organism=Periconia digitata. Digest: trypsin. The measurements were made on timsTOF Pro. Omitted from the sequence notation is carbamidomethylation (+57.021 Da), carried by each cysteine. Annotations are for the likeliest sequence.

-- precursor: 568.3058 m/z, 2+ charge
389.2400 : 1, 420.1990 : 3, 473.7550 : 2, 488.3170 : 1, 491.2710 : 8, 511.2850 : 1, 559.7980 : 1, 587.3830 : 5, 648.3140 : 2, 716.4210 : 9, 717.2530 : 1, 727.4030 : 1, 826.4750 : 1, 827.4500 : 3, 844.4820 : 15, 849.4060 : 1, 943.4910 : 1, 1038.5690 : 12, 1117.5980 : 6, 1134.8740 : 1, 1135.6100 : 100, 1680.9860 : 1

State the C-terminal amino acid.
Arginine (R).

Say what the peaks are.
mz,ion
488.3170,y4
587.3830,y5 +V
716.4210,y6 +E
844.4820,y7 +Q
491.2710,y8^2 +H
1038.5690,y9 +G
420.1990,b4
648.3140,b6 +EV
826.4750,y7-H2O
827.4500,y7-NH3
511.2850,y9-NH3^2
943.4910,b9-H2O
559.7980,prec-NH3^2
1135.6100,prec

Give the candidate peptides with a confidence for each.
{"PGHQEVVLTR": "high, 99%"}